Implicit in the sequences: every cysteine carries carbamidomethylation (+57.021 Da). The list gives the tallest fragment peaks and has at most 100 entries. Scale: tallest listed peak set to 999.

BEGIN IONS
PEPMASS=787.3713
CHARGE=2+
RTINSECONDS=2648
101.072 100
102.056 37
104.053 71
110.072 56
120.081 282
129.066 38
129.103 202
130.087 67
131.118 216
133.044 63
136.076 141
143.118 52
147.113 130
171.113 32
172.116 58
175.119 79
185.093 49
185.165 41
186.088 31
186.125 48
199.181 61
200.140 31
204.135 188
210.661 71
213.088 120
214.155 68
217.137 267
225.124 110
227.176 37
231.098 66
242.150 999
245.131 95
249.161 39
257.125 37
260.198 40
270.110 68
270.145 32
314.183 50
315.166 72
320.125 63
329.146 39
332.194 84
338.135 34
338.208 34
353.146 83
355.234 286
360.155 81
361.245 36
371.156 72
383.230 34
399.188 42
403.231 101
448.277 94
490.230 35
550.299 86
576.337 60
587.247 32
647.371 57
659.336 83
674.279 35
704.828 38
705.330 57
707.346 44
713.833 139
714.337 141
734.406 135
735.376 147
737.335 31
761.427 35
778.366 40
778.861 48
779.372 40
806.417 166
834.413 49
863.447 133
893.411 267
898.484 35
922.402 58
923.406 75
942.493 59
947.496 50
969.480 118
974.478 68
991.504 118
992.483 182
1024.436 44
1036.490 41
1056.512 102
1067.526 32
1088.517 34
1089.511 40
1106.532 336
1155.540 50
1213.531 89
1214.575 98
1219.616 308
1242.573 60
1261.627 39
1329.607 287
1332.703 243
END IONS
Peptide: FPDGTSYAGQFAQGK
Probability: 0.99
Calculated mass: 1572.7209 Da | Error: +4.6 ppm | Matched intensity: 37% | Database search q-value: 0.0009
Explained peaks:
101.072,immonium Q
120.081,immonium F
129.103,y1-18
130.087,y1-17
136.076,immonium Y
147.113,y1
186.125,y2-18
204.135,y2
217.137,a2
245.131,b2
257.125,internal AGQ
270.110,internal PDG
314.183,y3-18
315.166,y3-17
332.194,y3
360.155,b3
371.156,internal PDGT
403.231,y4
550.299,y5
587.247,b6-18
704.828,y14-18^2
705.330,y14-17^2
713.833,y14^2
714.337,y14^2 isotope
735.376,y7
778.366,precursor-18^2
778.861,precursor-17^2
806.417,y8
969.480,y9
1024.436,b10
1056.512,y10
1214.575,y12
1329.607,y13
Likely also present: LQILDQESAQSTLK [z=2] - b2 242.150, y2 260.198, b3 355.234, y3 361.245, y4 448.277, y5 576.337, y6 647.371, y7 734.406, y8 863.447, y9 991.504, y10 1106.532, y11 1219.616, y12 1332.703

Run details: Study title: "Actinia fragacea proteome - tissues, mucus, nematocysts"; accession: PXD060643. The sample is from Actinia fragacea. The sample: extract: SDT buffer protein extract, trypsin digest. The sample was digested using trypsin. Measured on Q Exactive HF (HCD).